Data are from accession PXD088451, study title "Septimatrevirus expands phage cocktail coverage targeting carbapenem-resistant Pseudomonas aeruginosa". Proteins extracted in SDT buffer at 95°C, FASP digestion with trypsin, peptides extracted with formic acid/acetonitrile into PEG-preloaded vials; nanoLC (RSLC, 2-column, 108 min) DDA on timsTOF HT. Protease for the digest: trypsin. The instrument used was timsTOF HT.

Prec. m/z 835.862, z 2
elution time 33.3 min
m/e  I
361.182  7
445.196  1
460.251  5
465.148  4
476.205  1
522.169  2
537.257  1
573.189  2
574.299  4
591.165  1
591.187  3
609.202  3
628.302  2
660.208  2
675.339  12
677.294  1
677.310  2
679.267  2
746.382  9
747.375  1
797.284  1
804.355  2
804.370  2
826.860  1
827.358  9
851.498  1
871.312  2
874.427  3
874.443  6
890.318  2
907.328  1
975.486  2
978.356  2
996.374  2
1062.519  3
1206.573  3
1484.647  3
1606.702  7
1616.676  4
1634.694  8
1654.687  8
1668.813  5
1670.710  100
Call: EGMM(ox)GSSTQATNVDAR 0.95
Modifications: oxidation on M4; Chemical formula: C63H107N21O28S2; Matched intensity: 75%; Bond coverage: 12 of 15; Observed mass: 1669.709 Da; Residues whose order the peaks leave open: E1-G2, D14-R16
Fragment assignments:
361.182	y3
460.251	y4
574.299	y5
675.339	y6
746.382	y7
874.443	y8
975.486	y9
1062.519	y10
1206.573	y12
677.310	y13^2+
1484.647	y14
465.148	b4
522.169	b5
609.202	b6
797.284	b8
996.374	b10
591.187	b6-H2O
907.328	b9-H2O
978.356	b10-H2O
826.860	p-H2O^2+
827.358	p-NH3^2+
1670.710	p